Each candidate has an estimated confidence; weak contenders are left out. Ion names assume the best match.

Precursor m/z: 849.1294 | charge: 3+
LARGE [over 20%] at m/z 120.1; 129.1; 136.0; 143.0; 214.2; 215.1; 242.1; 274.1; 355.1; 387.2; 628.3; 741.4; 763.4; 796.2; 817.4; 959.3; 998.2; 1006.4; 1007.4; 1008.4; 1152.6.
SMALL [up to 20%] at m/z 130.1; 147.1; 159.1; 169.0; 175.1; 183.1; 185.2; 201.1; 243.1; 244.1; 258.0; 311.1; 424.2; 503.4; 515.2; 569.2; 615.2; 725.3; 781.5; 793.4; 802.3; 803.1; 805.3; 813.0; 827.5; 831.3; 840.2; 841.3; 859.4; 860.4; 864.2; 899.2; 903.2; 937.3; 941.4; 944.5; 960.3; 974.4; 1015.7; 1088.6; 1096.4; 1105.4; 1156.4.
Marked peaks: 147.1 [y1 +K]; 725.3 [y6]; 796.2 [y7 +A]; 1006.4 [y9 +PI]; 1105.4 [y10 +V]; 802.3 [y15²⁺]; 859.4 [y16²⁺ +N]; 903.2 [y17²⁺ +S]; 959.3 [y18²⁺ +I]; 1152.6 [y21²⁺ +IC[+57.0215]I]; 242.1 [b2 +[+57.0215]-AI]; 355.1 [b3 +I]; 515.2 [b4 +C[+57.0215]]; 628.3 [b5 +I]; 741.4 [b6 +I]; 1088.6 [y10-NH3]; 214.2 [a2]; 129.1 [b1 or y1-H2O]; 258.0 [y2-NH3 or b4²⁺]; 136.0 [Y immonium]; 1007.4 [y9 isotope]
Putative peptide: [+57.0215]-AIIC[+57.0215]IISNPVNSTVPIASEAYKK [75%]

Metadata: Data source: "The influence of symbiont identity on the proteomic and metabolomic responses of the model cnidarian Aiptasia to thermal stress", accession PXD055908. organism=Exaiptasia diaphana. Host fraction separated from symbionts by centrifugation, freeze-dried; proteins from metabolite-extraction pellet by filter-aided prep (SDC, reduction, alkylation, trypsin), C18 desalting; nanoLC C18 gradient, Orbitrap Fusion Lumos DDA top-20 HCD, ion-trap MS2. Experimental condition: material: host tissue fraction (symbionts removed). Enzyme: trypsin. Peptides were fragmented with HCD and the spectra were recorded on Orbitrap Fusion Lumos. Fragments were measured at unit resolution, so match them within 0.5 m/z.